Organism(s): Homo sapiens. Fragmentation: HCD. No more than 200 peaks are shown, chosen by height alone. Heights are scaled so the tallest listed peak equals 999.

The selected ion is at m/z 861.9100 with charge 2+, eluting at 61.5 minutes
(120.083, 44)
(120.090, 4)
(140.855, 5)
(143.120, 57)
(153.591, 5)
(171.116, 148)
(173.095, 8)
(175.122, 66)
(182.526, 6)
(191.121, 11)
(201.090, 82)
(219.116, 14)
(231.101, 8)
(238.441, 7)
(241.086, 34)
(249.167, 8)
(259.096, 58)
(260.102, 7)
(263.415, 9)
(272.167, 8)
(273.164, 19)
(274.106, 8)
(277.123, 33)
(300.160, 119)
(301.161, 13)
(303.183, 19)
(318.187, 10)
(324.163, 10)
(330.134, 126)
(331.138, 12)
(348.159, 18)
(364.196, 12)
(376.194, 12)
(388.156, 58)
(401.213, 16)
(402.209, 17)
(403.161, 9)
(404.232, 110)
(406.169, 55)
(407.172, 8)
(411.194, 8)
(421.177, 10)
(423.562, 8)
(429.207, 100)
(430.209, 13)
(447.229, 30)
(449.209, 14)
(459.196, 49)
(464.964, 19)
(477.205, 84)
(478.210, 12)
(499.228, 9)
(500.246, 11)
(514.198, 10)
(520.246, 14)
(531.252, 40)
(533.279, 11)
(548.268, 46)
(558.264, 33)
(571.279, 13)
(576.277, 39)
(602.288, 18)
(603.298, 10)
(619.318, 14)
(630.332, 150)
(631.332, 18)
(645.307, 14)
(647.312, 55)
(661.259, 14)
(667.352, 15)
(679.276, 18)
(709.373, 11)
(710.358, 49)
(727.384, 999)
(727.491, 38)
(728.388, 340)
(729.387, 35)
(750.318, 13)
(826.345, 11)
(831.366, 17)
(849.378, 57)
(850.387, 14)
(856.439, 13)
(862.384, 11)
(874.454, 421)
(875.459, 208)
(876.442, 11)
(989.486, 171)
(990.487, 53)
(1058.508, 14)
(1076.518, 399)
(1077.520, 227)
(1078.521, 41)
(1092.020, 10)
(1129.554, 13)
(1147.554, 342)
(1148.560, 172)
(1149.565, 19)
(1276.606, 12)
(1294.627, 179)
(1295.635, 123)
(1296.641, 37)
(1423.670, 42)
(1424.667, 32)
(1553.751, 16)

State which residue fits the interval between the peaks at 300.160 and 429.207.
Observed difference: 129.047. Matching residue: glutamate (E). Residue mass: 129.043.

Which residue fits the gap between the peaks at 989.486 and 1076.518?
The interval measures 87.032 and matches serine (S), residue mass 87.032.

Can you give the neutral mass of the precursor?
Mass (neutral) 1721.805 Da, computed as (m/z − 1.00728) × 2.

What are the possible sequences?
VAEEFASDFPPETQR, secure, 99%

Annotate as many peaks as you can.
y6 at 727.384; y7 at 874.454; y9 at 1076.518; y10 at 1147.554; y6 13C at 728.388; y9 13C at 1077.520; y7 13C at 875.459; y11 at 1294.627; y10 13C at 1148.560; y8 at 989.486; y5 at 630.332; b2 at 171.116; internal-AEE at 330.134; y11 13C at 1295.635; b3 at 300.160; y3 at 404.232; b4 at 429.207; internal-AEEF at 477.205; internal-AE at 201.090; y1 at 175.122; internal-EE at 259.096; internal-EEF-H2O at 388.156; a2 at 143.120; b8 at 849.378; internal-EEF at 406.169; b6 at 647.312; y8 13C at 990.487; y6-NH3 at 710.358; immonium F at 120.083; y12 at 1423.670; y9 13C2 at 1078.521; b5 at 576.277; y11 13C2 at 1296.641; y6 13C2 at 729.387; internal-EE-H2O at 241.086; internal-EF at 277.123; b5-H2O at 558.264; y12 13C at 1424.667; y10 13C2 at 1149.565; y2 at 303.183; y5 13C at 631.332; internal-EFA at 348.159; b8-H2O at 831.366; a4 at 401.213; internal-FA at 219.116; a6 at 619.318; b8 13C at 850.387; y9-H2O at 1058.508; y7-H2O at 856.439; b3 13C at 301.161; b4 13C at 430.209; y10-H2O at 1129.554; internal-AEEF 13C at 478.210; internal-AEE 13C at 331.138; y11-H2O at 1276.606; y4 at 533.279; y6-H2O at 709.373; internal-FA-CO at 191.121; internal-FASD at 421.177; internal-PPE at 324.163; internal-EEF 13C at 407.172; internal-ET at 231.101; b4-H2O at 411.194; internal-ASD at 274.106; internal-AE-CO at 173.095; a3 at 272.167

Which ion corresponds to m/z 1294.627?
Ion y11 is the peak at m/z 1294.627: the last 11 residues (FASDFPPETQR), charge 1+.

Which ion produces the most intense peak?
The m/z 727.384 peak is y6, meaning the last 6 residues (PPETQR), charge 1+.

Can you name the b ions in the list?
b2, b3, b4, b5, b6 and b8.

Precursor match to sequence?
Theory gives m/z 861.9021; the error is then +9.1 ppm.